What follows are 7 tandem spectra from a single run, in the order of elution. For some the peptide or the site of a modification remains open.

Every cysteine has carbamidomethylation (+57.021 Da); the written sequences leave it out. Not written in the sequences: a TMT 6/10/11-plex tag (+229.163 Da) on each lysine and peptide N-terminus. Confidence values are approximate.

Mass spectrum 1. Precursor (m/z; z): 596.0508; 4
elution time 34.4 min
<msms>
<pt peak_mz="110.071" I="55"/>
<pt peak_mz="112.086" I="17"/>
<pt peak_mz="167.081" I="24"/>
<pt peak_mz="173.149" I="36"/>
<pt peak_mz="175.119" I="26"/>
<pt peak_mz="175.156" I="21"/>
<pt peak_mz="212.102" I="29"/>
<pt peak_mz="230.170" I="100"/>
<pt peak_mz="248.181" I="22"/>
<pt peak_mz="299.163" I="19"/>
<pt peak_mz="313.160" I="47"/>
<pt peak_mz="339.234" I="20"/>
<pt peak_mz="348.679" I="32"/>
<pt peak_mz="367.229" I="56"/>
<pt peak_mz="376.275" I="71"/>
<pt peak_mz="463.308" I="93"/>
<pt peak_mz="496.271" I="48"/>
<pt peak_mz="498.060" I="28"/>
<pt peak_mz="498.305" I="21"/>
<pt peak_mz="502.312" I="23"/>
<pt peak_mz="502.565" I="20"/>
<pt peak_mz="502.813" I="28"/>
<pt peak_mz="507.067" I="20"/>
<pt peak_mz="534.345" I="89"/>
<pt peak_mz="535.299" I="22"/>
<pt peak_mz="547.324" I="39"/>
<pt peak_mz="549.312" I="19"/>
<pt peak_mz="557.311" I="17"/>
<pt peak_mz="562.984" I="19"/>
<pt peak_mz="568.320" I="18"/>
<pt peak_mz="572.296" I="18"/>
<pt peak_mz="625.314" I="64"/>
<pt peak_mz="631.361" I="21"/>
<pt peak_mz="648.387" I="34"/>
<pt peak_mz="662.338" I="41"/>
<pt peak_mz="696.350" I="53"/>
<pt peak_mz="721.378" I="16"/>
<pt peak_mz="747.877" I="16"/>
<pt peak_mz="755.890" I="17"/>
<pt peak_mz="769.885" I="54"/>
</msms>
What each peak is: 376.28 y1, 463.31 y2, 534.35 y3, 648.39 y4, 367.23 b1, 496.27 b2, 625.31 b3, 313.16 b3^2+, 696.35 b4, 348.68 b4^2+, 572.30 b8^2+, 631.36 y4-17, 662.34 b10-98^2+, 769.89 b12-98^2+, 339.23 a1, 212.10 NP internal, 110.07 immonium H, 112.09 immonium R-17, 230.17 cleaved tag
Proposed peptide: HEEAPGHRPT(ph)TNPNASK 0.85; alternatively HEEAPGHRPTT(ph)NPNASK 0.15
PTMs: phosphorylation on T10
Calculated monoisotopic mass: 2380.1691 Da
Error: +2.1 ppm

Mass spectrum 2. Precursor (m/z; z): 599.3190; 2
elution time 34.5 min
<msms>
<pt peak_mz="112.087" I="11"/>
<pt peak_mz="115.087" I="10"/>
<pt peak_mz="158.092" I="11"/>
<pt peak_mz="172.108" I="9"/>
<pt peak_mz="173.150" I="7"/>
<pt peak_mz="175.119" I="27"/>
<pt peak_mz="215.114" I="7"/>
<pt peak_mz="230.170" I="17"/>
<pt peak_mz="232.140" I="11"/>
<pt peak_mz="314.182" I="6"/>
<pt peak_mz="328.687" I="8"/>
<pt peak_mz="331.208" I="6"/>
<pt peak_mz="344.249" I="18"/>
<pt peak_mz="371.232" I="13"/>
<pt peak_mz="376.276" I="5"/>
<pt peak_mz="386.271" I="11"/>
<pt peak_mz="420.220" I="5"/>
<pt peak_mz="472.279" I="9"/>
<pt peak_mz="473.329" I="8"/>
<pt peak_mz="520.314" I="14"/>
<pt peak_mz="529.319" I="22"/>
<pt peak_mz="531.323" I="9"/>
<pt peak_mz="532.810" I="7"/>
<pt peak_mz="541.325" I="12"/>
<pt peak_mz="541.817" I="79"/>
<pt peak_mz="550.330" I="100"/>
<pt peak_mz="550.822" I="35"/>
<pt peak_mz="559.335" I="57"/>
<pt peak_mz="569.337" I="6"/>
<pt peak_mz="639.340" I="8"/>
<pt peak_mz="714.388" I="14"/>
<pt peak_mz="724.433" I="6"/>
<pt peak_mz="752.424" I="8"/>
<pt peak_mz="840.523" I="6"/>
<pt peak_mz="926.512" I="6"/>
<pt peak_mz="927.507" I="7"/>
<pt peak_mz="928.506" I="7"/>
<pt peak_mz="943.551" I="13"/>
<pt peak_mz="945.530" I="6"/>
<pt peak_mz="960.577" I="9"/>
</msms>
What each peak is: 175.12 y1, 232.14 y2, 331.21 y3, 531.32 y5, 386.27 b1, 158.09 y1-17, 215.11 y2-17, 314.18 y3-17, 714.39 y7-98, 569.34 b3-98, 328.69 b4-98^2+, 550.33 precursor-98^2+, 112.09 immonium R-17, 230.17 cleaved tag
Proposed peptide: RNS(ph)SIVGR 0.95
PTMs: phosphorylation on S3
Calculated monoisotopic mass: 1196.6230 Da
Error: +0.4 ppm

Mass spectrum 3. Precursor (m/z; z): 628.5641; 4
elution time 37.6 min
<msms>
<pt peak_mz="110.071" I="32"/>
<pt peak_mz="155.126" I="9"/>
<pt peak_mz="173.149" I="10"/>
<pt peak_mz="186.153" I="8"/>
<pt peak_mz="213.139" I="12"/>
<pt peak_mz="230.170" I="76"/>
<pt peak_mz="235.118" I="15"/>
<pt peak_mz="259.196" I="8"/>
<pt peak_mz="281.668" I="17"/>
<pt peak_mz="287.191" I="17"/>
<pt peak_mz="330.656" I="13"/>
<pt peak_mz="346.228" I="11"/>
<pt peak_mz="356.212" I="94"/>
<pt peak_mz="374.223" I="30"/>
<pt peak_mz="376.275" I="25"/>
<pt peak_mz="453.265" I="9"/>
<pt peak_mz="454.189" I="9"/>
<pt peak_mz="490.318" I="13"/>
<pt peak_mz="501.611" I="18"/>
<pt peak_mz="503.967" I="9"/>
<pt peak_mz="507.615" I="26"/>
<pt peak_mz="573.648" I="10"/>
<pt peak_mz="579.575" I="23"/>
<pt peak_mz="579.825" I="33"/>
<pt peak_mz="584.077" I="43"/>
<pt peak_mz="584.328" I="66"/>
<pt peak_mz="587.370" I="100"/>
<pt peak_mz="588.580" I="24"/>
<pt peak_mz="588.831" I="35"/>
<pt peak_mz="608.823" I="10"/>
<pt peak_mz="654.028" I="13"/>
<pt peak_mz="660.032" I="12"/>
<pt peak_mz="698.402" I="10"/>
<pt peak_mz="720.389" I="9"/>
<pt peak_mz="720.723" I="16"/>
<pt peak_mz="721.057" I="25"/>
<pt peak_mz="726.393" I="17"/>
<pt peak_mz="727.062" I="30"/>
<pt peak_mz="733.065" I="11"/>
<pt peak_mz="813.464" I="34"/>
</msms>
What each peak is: 376.28 y1, 490.32 y2, 587.37 y3, 813.46 y5, 287.19 b1, 454.19 b2, 698.40 y4-18, 356.21 b2-98, 453.27 b3-98, 259.20 a1, 110.07 immonium H, 230.17 cleaved tag
Proposed peptide: GS(ph)PHSEGGKRS(ph)PEPNK 0.75; alternatively GS(ph)PHS(ph)EGGKRSPEPNK 0.15

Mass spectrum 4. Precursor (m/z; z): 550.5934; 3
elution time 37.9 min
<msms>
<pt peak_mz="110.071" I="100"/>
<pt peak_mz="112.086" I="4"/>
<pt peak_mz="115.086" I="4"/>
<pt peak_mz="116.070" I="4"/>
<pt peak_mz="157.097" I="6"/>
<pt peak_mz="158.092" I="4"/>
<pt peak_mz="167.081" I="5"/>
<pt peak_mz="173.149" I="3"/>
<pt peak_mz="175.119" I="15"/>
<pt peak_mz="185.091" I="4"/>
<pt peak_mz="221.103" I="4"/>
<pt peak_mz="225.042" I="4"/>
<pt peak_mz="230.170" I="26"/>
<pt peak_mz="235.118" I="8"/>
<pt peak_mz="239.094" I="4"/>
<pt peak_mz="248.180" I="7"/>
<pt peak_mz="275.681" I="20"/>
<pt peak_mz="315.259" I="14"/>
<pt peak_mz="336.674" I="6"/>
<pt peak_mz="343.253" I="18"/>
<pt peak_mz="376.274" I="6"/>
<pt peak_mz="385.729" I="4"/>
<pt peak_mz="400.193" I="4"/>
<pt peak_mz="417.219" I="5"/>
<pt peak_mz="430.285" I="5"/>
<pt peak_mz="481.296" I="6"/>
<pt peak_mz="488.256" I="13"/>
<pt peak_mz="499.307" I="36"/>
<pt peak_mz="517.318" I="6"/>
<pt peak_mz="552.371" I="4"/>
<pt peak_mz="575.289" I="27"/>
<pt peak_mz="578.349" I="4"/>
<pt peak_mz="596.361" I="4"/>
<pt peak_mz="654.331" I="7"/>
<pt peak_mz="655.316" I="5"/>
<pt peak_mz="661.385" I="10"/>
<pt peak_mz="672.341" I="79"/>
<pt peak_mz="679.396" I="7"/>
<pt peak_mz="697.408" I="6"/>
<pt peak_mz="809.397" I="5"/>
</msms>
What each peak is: 175.12 y1, 417.22 y4, 488.26 y5, 575.29 y6, 672.34 y7, 336.67 y7^2+, 809.40 y8, 343.25 b1, 430.29 b2, 158.09 y1-17, 400.19 y4-17, 654.33 y7-18, 655.32 y7-17, 499.31 b3-98, 596.36 b4-98, 315.26 a1, 157.10 PS-28 internal, 167.08 PS-18 internal, 185.09 PS internal, 235.12 HP internal, 110.07 immonium H, 112.09 immonium R-17, 230.17 cleaved tag
Proposed peptide: ISS(ph)PM(ox)HPSAGGQR 0.98
PTMs: phosphorylation on S3 and oxidation on M5
Calculated monoisotopic mass: 1648.7595 Da
Error: -0.7 ppm

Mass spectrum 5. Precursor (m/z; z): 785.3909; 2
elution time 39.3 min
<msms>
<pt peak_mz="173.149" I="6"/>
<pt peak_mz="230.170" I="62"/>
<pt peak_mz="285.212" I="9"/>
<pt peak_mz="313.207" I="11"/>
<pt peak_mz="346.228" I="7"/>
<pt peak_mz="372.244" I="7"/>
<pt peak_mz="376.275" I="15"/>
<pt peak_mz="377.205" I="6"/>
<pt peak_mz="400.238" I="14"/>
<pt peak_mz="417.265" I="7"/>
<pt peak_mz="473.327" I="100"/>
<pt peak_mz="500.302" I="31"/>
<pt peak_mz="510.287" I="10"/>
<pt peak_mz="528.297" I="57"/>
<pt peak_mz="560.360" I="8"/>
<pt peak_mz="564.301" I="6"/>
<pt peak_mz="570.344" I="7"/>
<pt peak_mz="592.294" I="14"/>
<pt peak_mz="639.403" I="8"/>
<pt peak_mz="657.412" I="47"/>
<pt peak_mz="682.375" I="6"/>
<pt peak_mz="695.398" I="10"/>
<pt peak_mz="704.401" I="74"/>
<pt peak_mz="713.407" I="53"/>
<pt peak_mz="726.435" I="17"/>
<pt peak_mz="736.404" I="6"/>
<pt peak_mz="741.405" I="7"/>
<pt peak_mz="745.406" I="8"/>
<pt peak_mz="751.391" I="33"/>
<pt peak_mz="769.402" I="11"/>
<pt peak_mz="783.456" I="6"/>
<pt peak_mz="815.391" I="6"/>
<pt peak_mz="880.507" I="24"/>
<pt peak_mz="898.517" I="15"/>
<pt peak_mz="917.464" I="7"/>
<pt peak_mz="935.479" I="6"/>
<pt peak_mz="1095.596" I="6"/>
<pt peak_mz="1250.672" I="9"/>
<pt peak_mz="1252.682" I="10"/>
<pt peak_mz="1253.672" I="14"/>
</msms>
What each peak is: 376.28 y1, 473.33 y2, 560.36 y3, 657.41 y4, 377.21 b1, 592.29 b3, 639.40 y4-18, 726.44 y5-98, 783.46 y6-98, 880.51 y7-98, 1095.60 y9-98, 400.24 b2-64, 528.30 b3-64, 682.38 b5-64, 815.39 b6-98, 564.30 a3, 736.40 precursor-98^2+, 230.17 cleaved tag
Proposed peptide: M(ox)SQPGS(ph)PSPK 0.99
PTMs: oxidation on M1 and phosphorylation on S6
Calculated monoisotopic mass: 1568.7675 Da
Error: -0.2 ppm

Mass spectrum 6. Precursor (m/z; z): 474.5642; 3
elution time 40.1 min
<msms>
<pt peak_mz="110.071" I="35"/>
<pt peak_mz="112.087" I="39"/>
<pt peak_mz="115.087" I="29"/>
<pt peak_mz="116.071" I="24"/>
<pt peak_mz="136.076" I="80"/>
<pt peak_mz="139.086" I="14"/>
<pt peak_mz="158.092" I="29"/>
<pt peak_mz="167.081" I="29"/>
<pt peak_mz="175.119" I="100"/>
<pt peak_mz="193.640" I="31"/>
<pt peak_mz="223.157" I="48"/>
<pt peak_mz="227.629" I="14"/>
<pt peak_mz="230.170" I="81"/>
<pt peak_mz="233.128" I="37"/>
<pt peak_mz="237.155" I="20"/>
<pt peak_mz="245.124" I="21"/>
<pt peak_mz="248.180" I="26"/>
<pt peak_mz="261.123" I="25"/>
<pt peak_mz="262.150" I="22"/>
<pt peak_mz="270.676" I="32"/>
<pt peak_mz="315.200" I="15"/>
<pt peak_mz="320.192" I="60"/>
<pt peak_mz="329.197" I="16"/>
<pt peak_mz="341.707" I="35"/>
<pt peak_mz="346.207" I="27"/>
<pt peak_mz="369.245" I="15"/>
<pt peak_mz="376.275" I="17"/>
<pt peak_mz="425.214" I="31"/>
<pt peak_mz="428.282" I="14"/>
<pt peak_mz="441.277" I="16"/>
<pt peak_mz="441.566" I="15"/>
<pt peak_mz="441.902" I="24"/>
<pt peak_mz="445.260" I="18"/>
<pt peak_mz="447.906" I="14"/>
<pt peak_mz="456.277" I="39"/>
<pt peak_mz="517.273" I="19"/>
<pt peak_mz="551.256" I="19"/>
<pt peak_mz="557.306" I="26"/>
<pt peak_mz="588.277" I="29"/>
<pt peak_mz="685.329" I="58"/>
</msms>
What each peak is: 175.12 y1, 262.15 y2, 425.21 y3, 588.28 y4, 685.33 y5, 193.64 b1^2+, 237.16 b2^2+, 158.09 y1-17, 245.12 y2-17, 456.28 b2-17, 320.19 b4-98^2+, 441.90 precursor-98^3+, 233.13 PY-28 internal, 261.12 PY internal, 112.09 immonium R-17, 136.08 immonium Y, 230.17 cleaved tag
Proposed peptide: RSPS(ph)PYYSR 0.98
PTMs: phosphorylation on S4
Calculated monoisotopic mass: 1420.6703 Da
Error: +0.3 ppm

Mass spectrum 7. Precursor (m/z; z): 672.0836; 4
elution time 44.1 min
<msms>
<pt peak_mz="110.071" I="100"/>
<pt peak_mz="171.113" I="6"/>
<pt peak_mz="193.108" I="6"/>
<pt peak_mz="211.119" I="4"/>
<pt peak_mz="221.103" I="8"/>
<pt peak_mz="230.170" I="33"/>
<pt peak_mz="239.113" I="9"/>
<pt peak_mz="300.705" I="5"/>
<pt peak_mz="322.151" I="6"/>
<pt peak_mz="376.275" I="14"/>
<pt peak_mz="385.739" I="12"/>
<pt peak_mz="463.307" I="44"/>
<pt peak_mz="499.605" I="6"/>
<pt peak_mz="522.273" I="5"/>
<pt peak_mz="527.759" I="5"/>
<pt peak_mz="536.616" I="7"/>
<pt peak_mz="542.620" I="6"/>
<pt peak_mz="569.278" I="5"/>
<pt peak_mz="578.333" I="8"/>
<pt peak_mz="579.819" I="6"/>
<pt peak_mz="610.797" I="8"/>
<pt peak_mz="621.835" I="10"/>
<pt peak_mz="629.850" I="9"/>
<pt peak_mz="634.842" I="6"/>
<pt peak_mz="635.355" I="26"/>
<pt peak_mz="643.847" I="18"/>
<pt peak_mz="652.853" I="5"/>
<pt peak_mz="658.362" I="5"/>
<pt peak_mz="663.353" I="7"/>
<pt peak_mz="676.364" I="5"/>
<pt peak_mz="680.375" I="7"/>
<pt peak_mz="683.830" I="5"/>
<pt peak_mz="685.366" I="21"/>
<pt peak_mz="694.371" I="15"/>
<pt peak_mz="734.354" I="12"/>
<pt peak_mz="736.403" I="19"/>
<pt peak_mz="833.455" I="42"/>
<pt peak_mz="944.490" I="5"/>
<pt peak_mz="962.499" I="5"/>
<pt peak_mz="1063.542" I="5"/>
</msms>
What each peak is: 376.28 y1, 463.31 y2, 578.33 y3, 635.36 y4, 736.40 y5, 833.46 y6, 962.50 y7, 1063.54 y8, 300.71 b3^2+, 527.76 b7^2+, 944.49 y7-18, 385.74 b5-98^2+, 569.28 b8-18^2+, 579.82 b9-98^2+, 643.85 b10-98^2+, 683.83 b10-18^2+, 694.37 b11-98^2+, 734.35 b11-18^2+, 211.12 TH-28 internal, 221.10 TH-18 internal, 239.11 TH internal, 110.07 immonium H, 230.17 cleaved tag
Proposed peptide: LTRTS(ph)GETTQTHTEPTGDSK 0.60; alternatively LTRT(ph)SGETTQTHTEPTGDSK 0.30; alternatively LT(ph)RTSGETTQTHTEPTGDSK 0.10

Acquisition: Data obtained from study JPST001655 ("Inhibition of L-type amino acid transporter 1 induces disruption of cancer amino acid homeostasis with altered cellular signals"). This sample is of Homo sapiens origin. Tryptic phosphopeptides enriched by Fe(III)-IMAC, TMT 10-plex labeled, mixed, high pH C18 fractionated; nano LC-MS/MS on Q Exactive, MS2-based TMT quantitation. Recorded for this sample: material: biliary tract cancer cells; strain: KKU-100; time: 15 min; extract: Fe(III)-IMAC phosphopeptide enrichment. Proteolysis: trypsin. The data come from Q Exactive.